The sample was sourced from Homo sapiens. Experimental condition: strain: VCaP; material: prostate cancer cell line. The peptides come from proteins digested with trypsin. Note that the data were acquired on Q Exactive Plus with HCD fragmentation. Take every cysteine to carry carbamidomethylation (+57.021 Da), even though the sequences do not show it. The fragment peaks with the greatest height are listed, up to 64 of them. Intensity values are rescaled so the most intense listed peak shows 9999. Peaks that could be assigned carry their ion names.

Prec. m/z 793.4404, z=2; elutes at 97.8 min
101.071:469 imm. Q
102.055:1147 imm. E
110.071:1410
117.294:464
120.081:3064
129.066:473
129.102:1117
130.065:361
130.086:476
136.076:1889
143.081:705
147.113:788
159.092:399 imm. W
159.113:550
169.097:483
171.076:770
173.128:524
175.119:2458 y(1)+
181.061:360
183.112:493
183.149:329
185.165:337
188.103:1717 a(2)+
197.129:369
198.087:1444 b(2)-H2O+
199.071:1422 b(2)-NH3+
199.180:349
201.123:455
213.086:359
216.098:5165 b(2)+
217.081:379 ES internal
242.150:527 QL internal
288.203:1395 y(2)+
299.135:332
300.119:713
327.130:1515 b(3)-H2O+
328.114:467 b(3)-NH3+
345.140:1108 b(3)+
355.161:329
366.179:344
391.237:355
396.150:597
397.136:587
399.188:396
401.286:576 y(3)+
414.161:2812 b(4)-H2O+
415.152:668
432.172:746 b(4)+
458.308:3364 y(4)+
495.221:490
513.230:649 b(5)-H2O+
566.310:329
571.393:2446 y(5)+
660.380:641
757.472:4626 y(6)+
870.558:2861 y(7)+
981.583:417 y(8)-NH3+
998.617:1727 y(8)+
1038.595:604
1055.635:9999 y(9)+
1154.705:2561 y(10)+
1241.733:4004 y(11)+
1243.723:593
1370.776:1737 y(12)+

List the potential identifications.
NTESVGQLWLGLLR
Assignment confidence: 99%